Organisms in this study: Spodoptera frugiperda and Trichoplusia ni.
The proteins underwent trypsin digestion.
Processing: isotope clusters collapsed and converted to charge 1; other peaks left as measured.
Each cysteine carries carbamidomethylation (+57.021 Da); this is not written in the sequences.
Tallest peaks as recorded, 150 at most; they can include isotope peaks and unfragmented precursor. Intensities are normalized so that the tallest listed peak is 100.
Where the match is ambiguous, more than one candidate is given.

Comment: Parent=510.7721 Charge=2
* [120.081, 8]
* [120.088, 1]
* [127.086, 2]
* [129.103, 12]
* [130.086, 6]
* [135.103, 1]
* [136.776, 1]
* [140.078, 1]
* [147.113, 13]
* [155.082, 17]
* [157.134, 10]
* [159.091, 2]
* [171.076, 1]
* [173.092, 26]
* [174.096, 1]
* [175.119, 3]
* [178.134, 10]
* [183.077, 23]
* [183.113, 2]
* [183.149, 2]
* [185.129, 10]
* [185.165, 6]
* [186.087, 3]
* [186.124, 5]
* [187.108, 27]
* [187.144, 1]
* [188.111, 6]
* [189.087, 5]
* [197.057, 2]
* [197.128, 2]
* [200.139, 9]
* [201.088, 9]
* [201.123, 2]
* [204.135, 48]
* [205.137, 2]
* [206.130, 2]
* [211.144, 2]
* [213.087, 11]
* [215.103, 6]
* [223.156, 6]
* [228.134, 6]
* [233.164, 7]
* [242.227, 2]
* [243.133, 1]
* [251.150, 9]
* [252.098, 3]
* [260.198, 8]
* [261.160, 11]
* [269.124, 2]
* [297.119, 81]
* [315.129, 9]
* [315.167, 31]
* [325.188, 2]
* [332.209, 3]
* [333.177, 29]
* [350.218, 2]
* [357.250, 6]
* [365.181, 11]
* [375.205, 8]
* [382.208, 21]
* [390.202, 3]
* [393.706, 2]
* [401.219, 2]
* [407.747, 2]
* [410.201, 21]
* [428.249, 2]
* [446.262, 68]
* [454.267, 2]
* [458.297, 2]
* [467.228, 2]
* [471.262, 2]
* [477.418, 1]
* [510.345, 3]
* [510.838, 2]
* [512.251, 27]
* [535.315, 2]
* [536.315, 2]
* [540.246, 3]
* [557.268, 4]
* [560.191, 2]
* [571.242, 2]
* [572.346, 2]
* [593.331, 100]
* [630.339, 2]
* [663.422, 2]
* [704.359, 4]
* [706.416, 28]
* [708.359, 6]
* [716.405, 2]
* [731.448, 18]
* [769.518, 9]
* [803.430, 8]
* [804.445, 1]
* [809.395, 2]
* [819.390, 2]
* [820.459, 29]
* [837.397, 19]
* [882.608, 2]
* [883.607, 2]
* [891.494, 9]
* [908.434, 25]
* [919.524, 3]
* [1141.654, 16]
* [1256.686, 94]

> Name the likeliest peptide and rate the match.
  EANLFLEGK (99%)

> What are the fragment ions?
120.081 Imm-F; 129.103 y1-H2O; 130.086 y1-NH3; 147.113 y1; 173.092 a2; 174.096 a2 13C; 183.077 b2-H2O; 186.087 int(AN); 186.124 y2-H2O; 187.108 y2-NH3; 188.111 y2-NH3 13C; 200.139 int(NL-CO); 201.088 b2; 204.135 y2; 205.137 y2 13C; 228.134 int(NL); 233.164 int(LF-CO); 243.133 int(LE); 261.160 int(LF); 297.119 b3-H2O; 315.129 b3; 315.167 y3-H2O; 333.177 y3; 375.205 int(NLF); 390.202 int(FLE); 410.201 b4-H2O; 428.249 y4-H2O; 446.262 y4; 557.268 b5-H2O; 593.331 y5; 706.416 y6; 803.430 y7-NH3; 820.459 y7; 891.494 y8

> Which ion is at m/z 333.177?
Peak m/z 333.177 -> y3: the last 3 residues (EGK), charge 1+.

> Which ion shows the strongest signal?
m/z 593.331 is assigned as y5, that is, the last 5 residues (FLEGK), charge 1+.